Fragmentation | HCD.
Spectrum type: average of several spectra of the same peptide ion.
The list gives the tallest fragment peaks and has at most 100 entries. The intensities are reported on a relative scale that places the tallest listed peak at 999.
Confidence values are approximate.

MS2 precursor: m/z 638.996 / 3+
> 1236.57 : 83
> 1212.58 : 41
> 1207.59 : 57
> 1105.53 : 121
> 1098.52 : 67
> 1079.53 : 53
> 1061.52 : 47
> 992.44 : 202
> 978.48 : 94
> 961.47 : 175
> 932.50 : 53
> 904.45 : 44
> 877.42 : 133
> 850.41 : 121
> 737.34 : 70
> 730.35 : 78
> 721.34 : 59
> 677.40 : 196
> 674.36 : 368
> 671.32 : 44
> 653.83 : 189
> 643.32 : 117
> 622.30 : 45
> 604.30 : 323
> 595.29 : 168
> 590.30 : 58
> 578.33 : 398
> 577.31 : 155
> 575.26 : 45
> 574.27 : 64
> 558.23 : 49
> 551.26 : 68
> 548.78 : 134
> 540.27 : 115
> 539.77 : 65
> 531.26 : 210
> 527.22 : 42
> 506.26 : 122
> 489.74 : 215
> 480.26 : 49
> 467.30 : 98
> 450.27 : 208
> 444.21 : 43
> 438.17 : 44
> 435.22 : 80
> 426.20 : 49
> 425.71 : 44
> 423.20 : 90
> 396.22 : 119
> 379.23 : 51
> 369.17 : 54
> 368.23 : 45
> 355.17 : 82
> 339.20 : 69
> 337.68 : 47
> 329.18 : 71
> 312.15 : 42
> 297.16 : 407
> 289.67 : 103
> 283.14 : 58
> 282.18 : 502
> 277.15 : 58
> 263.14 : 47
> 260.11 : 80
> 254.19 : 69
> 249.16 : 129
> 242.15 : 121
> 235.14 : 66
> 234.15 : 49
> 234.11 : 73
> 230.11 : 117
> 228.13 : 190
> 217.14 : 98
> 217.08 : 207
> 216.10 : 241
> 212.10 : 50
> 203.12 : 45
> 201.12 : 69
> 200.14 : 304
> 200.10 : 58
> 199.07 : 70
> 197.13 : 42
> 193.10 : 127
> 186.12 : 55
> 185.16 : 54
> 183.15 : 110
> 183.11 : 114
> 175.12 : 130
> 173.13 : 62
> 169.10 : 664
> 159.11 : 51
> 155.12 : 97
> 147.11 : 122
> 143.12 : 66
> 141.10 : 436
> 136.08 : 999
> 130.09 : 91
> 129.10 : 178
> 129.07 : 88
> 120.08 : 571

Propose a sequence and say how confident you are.
- AGLPA[+42.0470]QVMIDFSHANSSK [very strong, 99%]

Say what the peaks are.
imm F (120.08); b2 (129.07); y1-H2O (129.10); y1-NH3 (130.09); y1 (147.11); b3 (242.15); b4 (339.20); y4 (435.22); y5 (506.26); y6 (643.32); y7 (730.35); y8 (877.42); y9 (992.44); y10 (1105.53); y11 (1236.57)
Apparently also in the isolation window: HGLHEYLQTQVVYLQS, 3+, precursor 639.00. Ions: y2 (234.11); b5 (574.27); b6 (737.34); b7 (850.41); b8 (978.48); b9 (1079.53); b10 (1207.59)